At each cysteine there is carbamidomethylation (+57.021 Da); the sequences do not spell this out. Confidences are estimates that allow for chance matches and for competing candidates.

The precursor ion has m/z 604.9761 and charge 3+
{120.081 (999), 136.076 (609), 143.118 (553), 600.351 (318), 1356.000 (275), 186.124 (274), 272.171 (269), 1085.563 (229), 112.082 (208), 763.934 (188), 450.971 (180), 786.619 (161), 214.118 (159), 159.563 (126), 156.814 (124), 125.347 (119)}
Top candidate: NVFNWFYEISQIPR, 60%
Fragment assignments:
| m/z | ion |
|---|---|
| 272.17 | y(2) |
| 600.35 | y(5) |
| 214.12 | b(2) |
| 186.12 | a(2) |
| 120.08 | imm(F) |
| 136.08 | imm(Y) |

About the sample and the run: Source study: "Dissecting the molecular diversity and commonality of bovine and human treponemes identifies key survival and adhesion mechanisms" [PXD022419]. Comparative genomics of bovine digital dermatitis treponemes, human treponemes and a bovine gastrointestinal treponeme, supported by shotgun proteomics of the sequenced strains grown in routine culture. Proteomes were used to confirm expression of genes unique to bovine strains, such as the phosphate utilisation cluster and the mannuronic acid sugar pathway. Conditions of this sample: organism: Treponema pedis; material: cell pellet. Peptides were produced with trypsin as the protease. Which instrument? Q Exactive.